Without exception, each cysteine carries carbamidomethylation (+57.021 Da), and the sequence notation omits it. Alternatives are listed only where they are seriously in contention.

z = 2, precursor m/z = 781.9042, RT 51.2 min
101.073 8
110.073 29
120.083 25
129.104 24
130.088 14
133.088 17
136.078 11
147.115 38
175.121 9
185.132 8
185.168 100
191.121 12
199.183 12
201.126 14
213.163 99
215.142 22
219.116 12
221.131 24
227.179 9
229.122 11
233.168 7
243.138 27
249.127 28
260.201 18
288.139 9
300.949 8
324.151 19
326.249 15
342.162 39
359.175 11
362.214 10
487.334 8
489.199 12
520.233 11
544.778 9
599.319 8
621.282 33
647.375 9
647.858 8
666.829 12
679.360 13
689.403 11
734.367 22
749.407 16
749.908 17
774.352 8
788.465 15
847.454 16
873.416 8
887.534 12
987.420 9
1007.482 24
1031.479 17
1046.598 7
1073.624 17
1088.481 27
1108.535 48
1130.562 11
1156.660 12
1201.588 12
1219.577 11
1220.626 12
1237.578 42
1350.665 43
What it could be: {"GFHM(ox)WVVSDNLLK isolated at M+1": "good"}
Chemical formula: C72H108N18O19S
Monoisotopic mass: 1560.7759 Da
Share of listed intensity explained: 28%
Backbone bonds with an ion: 9 of 12
Marked peaks: 342.162 is b3, 147.115 is y1, 110.073 is imm H, 120.083 is imm F, 129.104 is y1-H2O, 324.151 is b3-H2O, 260.201 is y2, 749.908 is prec-CH4SO++ iso1, 1073.624 is y9, 749.407 is prec-CH4SO++, 788.465 is y7, 130.088 is y1-NH3, 679.360 is y11++, 1156.660 is y10-CH4SO, 489.199 is b4, 887.534 is y8, 774.352 is b6, 487.334 is y4, 873.416 is b7
Apparently also in the isolation window: VIIETCLLTDEEK, charge 2, m/z 781.91; its peaks: 213.163 is b2, 326.249 is b3, 520.233 is y4, 621.282 is y5, 734.367 is y6, 847.454 is y7, 1007.482 is y8, 1108.535 is y9, 1237.578 is y10, 1350.665 is y11

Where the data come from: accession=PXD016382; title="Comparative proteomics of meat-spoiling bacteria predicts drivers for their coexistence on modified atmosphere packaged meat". Sample details: material: bacterial cells; medium: meat simulation medium; time: exponential growth phase. Digestion was done with trypsin. For these measurements the instrument was Q Exactive HF-X and fragmentation was done by HCD.